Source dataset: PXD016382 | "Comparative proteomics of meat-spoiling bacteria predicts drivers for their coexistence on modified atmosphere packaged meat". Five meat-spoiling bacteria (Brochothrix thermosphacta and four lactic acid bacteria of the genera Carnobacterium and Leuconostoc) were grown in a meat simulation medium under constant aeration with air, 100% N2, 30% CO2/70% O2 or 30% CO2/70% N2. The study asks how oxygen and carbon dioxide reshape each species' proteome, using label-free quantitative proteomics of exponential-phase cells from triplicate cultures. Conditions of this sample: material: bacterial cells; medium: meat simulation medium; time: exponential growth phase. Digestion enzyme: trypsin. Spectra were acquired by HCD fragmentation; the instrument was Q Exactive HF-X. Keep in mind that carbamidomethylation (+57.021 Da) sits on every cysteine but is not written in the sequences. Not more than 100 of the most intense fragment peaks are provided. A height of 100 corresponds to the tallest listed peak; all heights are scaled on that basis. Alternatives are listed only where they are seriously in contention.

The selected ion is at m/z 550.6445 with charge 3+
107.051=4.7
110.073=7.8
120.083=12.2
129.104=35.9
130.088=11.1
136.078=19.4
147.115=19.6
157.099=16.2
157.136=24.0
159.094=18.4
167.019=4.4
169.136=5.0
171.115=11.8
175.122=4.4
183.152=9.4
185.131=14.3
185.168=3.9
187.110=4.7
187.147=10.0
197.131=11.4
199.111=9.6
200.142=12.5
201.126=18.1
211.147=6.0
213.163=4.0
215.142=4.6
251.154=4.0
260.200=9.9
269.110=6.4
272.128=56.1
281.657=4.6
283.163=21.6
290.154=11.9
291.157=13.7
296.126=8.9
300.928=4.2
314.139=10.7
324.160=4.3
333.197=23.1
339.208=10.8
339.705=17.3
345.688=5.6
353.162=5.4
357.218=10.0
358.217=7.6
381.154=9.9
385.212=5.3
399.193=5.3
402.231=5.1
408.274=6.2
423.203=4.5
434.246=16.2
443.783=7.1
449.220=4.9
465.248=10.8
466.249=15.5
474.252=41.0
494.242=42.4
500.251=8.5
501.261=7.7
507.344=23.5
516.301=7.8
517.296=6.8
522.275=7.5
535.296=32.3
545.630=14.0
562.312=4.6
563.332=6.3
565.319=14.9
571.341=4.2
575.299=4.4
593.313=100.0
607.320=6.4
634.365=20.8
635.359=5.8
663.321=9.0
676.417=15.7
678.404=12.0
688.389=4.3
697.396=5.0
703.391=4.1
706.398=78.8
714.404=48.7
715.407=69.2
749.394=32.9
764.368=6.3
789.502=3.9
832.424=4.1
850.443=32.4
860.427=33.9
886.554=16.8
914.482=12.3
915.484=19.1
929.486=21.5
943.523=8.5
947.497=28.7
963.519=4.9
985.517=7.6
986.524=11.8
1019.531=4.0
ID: KQENYTPILMLTAK - 0.90
Modifications: none; Chemical formula: C74H124N18O22S; Calculated mass: 1648.8858 Da; Mass error: +15.6 ppm; Intensity explained: 16%; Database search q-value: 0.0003; Protein: DNA-binding response regulator (phoP, A0A1D2KWI1); Location: 69-82; Species: Brochothrix thermosphacta; Observed mass: 1648.912 Da
Ion assignments: 147.115 [y1] | 563.332 [y5] | 676.417 [y6] | 789.502 [y7] | 886.554 [y8] | 443.783 [y8²⁺] | 500.251 [b4] | 663.321 [b5] | 764.368 [b6] | 129.104 [y1-H2O] | 130.088 [y1-NH3] | 200.142 [y2-H2O] | 201.126 [y2-NH3] | 120.083 [b2-H2O²⁺] | 535.296 [b9-H2O²⁺] | 358.217 [a3] | 136.078 [imm(Y)]
Another precursor seems to contribute: GVDIPTPFPR (2+), giving 157.099 [b2] | 175.122 [y1] | 272.128 [b3] | 385.212 [b4] | 516.301 [y4] | 714.404 [y6]